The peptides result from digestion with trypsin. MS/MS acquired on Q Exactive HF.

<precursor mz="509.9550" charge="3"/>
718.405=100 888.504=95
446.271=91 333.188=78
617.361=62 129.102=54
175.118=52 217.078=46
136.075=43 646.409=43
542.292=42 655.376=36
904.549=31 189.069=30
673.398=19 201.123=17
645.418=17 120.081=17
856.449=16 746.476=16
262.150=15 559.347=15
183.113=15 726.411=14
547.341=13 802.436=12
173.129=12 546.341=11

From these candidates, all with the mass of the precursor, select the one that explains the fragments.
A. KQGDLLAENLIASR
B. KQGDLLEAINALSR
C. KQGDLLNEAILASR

A
Matched b and y ions per candidate: 9 for A, 6 for B and 7 for C.

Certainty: 99%
Peaks accounted for:
- 120.081: b2-H2O^2+
- 175.118: y1
- 262.150: y2
- 333.188: y3
- 446.271: y4
- 542.292: b5
- 655.376: b6
- 673.398: y6
- 726.411: b7
- 802.436: y7
- 856.449: y8-NH3